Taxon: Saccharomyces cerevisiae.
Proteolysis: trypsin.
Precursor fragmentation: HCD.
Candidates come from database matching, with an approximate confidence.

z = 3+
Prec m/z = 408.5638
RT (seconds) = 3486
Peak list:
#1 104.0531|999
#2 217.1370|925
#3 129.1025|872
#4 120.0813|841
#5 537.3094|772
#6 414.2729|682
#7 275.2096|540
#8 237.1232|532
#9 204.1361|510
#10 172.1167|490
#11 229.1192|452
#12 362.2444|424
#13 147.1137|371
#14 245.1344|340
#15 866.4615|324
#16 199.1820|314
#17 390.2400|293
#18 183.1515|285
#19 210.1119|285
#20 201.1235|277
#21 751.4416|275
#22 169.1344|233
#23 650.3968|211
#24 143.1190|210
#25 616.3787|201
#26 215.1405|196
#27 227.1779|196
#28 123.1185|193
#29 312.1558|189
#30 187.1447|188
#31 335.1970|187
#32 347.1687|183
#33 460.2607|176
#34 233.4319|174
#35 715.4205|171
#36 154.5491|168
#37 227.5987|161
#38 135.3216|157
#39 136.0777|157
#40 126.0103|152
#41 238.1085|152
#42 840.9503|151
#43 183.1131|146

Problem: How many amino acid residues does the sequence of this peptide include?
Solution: Residue count: 10.

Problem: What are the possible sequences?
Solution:
  MILDTIFDKK | 99%

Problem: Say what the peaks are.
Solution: 147.1137 is y1, 275.2096 is y2, 390.2400 is y3, 537.3094 is y4, 650.3968 is y5, 751.4416 is y6, 866.4615 is y7, 245.1344 is b2, 129.1025 is y1-H2O, 217.1370 is a2, 104.0531 is imm M, 120.0813 is imm F

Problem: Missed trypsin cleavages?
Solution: 1 left uncut: after K9.

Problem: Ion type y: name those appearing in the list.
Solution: y1, y2, y3, y4, y5, y6 and y7.